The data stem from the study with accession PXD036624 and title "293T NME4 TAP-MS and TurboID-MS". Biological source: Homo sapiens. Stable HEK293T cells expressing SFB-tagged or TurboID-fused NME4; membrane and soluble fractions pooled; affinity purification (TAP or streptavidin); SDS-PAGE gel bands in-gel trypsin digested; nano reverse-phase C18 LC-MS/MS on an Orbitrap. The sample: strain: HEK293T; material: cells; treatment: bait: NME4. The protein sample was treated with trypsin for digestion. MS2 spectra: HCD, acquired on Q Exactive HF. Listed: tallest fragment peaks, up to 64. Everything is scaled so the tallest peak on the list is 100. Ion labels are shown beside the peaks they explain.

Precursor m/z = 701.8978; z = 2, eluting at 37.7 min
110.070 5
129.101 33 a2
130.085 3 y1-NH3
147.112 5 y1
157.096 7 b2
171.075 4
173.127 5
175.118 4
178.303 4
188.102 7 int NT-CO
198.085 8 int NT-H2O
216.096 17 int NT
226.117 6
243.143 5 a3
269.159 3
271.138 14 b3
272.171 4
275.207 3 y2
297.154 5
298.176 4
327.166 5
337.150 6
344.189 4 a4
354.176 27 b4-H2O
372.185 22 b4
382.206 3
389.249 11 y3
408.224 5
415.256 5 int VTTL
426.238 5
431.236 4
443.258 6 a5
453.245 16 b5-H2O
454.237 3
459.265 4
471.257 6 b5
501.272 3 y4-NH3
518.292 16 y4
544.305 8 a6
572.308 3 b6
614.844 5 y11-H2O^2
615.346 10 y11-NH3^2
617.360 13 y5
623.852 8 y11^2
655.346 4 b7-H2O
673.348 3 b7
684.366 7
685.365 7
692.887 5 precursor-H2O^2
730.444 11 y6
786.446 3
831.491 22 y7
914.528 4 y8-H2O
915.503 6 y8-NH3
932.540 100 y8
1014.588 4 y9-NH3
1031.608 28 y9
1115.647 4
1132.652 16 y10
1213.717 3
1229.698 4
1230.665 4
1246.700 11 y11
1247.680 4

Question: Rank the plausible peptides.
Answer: GVNTVTTLVENKK (confidence 0.99)

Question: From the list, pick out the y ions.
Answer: y1, y2, y3, y4, y5, y6, y7, y8, y9, y10 and y11.

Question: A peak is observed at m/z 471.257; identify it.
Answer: Ion b5 is the peak at m/z 471.257: the first 5 residues (GVNTV), charge 1+.